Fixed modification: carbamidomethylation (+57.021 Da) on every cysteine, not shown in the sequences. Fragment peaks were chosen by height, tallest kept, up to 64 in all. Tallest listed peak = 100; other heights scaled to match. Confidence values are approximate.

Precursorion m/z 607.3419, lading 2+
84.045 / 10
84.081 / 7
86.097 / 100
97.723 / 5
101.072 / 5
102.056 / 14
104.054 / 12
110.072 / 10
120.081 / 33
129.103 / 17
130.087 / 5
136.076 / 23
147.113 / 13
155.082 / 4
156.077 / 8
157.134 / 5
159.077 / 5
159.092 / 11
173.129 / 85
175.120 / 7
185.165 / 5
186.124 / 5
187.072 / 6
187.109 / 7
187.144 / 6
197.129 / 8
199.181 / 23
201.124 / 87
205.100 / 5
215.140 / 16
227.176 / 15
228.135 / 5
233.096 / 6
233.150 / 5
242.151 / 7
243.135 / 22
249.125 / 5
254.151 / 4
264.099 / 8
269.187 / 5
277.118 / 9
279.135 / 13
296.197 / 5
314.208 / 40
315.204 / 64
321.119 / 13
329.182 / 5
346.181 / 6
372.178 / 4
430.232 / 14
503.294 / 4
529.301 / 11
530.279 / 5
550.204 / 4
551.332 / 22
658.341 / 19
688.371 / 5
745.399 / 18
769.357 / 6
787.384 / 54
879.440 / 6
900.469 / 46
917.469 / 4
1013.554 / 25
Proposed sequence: SLLLEEVDPAK
Assignment confidence: 0.99
Modifications: none
Formula: C54H92N12O19
Error: +7.5 ppm
Matched intensity: 67%
Backbone bonds with an ion: 8 of 10
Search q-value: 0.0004
Protein match: Prosaposin (NEMVEDRAFT_v1g244035, A7SAT7)
Residues: 342-352
Protein's organism: Nematostella vectensis
Order not shown by the fragments: S1-L2, P9-A10
Labelled peaks:
ion	m/z
imm(E-H2O)	84.045
imm(K-NH3)	84.081
imm(L/I)	86.097
imm(E)	102.056
y_1-H2O	129.103
y_1-NH3	130.087
y_1	147.113
a_2	173.129
internal-LL-CO	199.181
b_2	201.124
internal-LE-CO	215.140
internal-LL	227.176
internal-LE	243.135
b_3-H2O	296.197
b_3	314.208
y_3	315.204
internal-LEE	372.178
y_4	430.232
y_5	529.301
y_6	658.341
y_7	787.384
y_8	900.469
y_9	1013.554

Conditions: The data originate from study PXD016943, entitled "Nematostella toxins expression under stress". The sample comes from Nematostella vectensis. Conditions of this sample: material: whole polyps (3 females pooled); strain: North Carolina population; treatment: control (20 °C, normal conditions). The protease used was trypsin. Instrument and fragmentation method: Q Exactive, HCD.